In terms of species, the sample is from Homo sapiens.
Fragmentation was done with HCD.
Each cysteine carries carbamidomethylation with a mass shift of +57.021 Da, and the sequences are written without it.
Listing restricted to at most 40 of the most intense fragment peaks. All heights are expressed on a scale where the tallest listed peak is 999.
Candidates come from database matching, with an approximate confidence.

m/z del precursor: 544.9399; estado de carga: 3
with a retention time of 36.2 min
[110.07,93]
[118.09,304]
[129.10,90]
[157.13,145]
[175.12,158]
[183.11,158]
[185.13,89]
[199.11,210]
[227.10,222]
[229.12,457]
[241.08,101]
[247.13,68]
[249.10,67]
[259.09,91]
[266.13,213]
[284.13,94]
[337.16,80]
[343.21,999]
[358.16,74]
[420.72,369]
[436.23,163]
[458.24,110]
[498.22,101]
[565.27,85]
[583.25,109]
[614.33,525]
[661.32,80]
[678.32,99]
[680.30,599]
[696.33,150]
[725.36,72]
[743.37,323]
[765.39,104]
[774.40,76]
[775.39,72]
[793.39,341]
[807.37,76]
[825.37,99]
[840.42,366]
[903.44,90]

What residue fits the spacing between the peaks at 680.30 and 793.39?
The difference is 113.09, which corresponds to leucine or isoleucine (L/I), residue mass 113.08.

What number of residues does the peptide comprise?
Residue count: 15.

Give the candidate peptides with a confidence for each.
HQAVEDLPEGVDPAR
Assignment confidence: 99%

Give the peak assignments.
| m/z | ion |
|---|---|
| 110.07 | imm(H) |
| 175.12 | y1 |
| 199.11 | int(PE-CO) |
| 227.10 | int(PE) |
| 229.12 | int(VE) |
| 249.10 | b2-NH3 |
| 266.13 | b2 |
| 284.13 | int(PEG) |
| 337.16 | b3 |
| 343.21 | y3 |
| 358.16 | int(EDL) |
| 420.72 | y8++ |
| 436.23 | b4 |
| 458.24 | y4 |
| 498.22 | int(PEGVD) |
| 614.33 | y6 |
| 680.30 | b6 |
| 725.36 | y7-H2O |
| 743.37 | y7 |
| 765.39 | a7 |
| 793.39 | b7 |
| 840.42 | y8 |

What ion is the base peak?
The peak at m/z 343.21 is the ion y3, which here means the last 3 residues (PAR), charge 1+.

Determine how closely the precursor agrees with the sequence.
The m/z should be 544.9374 in theory, so the error is +4.6 ppm.

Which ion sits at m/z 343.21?
m/z 343.21 is identified as y3, representing the last 3 residues (PAR), charge 1+.